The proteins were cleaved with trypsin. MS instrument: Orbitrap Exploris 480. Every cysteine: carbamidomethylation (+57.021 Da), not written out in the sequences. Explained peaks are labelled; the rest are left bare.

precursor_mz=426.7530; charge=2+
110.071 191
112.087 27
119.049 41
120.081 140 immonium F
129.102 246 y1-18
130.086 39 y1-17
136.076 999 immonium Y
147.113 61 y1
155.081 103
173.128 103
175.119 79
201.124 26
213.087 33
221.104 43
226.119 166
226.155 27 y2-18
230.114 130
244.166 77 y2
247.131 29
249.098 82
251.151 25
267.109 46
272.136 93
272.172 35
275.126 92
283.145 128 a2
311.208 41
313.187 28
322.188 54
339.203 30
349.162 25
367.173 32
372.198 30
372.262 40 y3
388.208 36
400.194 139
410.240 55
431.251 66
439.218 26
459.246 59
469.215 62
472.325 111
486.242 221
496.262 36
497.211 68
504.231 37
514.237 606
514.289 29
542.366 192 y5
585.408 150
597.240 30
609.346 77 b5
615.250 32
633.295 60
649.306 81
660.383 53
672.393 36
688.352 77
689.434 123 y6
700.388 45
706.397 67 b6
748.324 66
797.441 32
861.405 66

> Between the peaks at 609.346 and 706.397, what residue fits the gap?
The separation is 97.051, consistent with proline (P) at residue mass 97.053.

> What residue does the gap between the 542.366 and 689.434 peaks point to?
That is a gap of 147.068, so it matches phenylalanine (F) (residue mass 147.068).

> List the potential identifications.
YFGIKPK (confidence 98%)

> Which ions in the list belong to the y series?
y1, y2, y3, y5 and y6.

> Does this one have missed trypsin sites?
Count: 0.

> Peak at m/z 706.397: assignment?
At m/z 706.397: b6, corresponding to the first 6 residues (YFGIKP), charge 1+.

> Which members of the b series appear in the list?
b5 and b6.